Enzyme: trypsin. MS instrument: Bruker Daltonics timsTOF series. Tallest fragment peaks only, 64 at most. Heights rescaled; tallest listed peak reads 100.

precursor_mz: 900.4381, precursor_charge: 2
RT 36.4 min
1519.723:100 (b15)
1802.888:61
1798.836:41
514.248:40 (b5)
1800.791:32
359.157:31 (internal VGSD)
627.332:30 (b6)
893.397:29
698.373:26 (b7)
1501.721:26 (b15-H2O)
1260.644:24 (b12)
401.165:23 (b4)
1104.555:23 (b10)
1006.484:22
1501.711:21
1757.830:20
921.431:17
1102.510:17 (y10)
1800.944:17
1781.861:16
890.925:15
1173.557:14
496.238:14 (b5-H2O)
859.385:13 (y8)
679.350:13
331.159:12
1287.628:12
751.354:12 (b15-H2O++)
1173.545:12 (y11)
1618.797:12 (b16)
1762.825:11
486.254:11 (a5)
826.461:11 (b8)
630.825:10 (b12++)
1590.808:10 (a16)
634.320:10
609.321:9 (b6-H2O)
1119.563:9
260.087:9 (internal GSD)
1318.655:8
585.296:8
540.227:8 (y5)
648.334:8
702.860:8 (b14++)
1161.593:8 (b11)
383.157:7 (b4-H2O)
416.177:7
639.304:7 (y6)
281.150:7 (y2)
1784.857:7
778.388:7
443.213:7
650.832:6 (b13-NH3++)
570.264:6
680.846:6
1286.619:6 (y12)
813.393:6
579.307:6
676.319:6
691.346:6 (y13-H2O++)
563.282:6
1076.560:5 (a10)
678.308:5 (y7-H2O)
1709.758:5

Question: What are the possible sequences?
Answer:
1) EAAEILAKDYGVGSDVY (very strong)

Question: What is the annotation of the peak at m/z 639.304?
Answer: For m/z 639.304, the assignment is y6: the last 6 residues (VGSDVY), charge 1+.

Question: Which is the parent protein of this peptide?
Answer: Pyruvate dehydrogenase E1 component (aceE, P0AFG9, Escherichia coli), residues 741 to 757.

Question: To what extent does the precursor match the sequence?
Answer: That is an error of -0.5 ppm, since the calculated m/z is 900.4385.

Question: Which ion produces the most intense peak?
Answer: That peak, m/z 1519.723, is b15: the first 15 residues (EAAEILAKDYGVGSD), charge 1+.